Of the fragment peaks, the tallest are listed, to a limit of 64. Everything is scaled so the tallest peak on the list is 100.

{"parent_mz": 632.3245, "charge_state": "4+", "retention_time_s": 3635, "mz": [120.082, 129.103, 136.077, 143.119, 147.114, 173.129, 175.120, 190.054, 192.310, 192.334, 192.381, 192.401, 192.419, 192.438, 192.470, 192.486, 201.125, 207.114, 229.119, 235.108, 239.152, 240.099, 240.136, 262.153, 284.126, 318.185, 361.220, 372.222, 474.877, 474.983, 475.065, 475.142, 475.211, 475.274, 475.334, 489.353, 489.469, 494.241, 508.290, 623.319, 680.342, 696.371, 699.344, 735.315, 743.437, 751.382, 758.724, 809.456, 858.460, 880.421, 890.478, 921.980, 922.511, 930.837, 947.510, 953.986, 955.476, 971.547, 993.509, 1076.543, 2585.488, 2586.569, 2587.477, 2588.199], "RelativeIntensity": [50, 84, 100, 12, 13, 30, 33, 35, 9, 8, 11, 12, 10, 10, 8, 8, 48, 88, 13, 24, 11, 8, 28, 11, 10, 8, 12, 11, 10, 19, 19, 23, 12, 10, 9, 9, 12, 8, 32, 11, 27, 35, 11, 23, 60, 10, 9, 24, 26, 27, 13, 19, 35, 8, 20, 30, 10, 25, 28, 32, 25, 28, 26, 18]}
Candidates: {"AYEQKPADLLM[+15.9949]EKLEQDFVSR": "99%"}
PTMs: oxidation on M11
Explained intensity: 33%
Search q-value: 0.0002
Protein's organism: Homo sapiens
Order taken from the database: A1-Y2, E3-K5, P6-L10, M11-K13
Ions assigned:
175.120  y1
262.153  y2
361.220  y3
508.290  y4
623.319  y5
751.382  y6
880.421  y7
993.509  y8
699.344  y11^2+
953.986  y16^2+
235.108  b2
207.114  a2
284.126  internal PAD
120.082  immonium F
136.077  immonium Y

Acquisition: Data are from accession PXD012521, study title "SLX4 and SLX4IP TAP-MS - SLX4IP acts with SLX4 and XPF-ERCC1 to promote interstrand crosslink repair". The biological source of the sample is Homo sapiens. Experimental condition: strain: HEK293T; material: cells; treatment: untreated; extract: tandem affinity purification (streptavidin and S-protein beads). The sample was digested using trypsin. Instrument: Q Exactive; fragmentation: HCD.